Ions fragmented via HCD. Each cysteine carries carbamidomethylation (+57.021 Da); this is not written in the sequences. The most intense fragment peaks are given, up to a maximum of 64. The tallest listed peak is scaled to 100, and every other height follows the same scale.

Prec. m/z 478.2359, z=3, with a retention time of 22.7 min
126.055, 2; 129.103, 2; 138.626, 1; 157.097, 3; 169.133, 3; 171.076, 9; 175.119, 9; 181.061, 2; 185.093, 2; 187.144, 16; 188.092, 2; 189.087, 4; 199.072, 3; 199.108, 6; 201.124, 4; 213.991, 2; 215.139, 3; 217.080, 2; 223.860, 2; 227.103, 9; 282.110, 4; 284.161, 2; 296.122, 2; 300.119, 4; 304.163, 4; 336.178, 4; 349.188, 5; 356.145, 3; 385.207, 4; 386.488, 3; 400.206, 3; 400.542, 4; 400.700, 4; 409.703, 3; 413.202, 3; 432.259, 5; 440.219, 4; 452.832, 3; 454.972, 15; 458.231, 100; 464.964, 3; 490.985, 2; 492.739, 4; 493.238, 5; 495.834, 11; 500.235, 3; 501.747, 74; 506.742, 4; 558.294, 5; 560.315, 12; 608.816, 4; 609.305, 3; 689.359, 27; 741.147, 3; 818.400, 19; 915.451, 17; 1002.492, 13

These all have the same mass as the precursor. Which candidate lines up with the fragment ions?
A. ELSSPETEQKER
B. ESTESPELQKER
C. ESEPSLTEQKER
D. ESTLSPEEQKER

D

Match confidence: 0.99
Marked peaks:
int(SP-CO) 157.10
y(1) 175.12
int(SP) 185.09
int(TL-CO) 187.14
a(2) 189.09
b(2)-H2O 199.07
int(PE-CO) 199.11
int(LS) 201.12
int(TL) 215.14
b(2) 217.08
int(PE) 227.10
b(3)-H2O 300.12
y(2) 304.16
y(5)-H2O²⁺ 336.18
int(PEE) 356.15
y(6)-H2O²⁺ 400.70
y(6)²⁺ 409.70
b(4)-H2O 413.20
y(3) 432.26
y(7)²⁺ 458.23
y(8)-H2O²⁺ 492.74
y(8)-NH3²⁺ 493.24
b(5)-H2O 500.24
y(8)²⁺ 501.75
y(9)²⁺ 558.29
y(4) 560.32
y(10)²⁺ 608.82
y(5) 689.36
y(6) 818.40
y(7) 915.45
y(8) 1002.49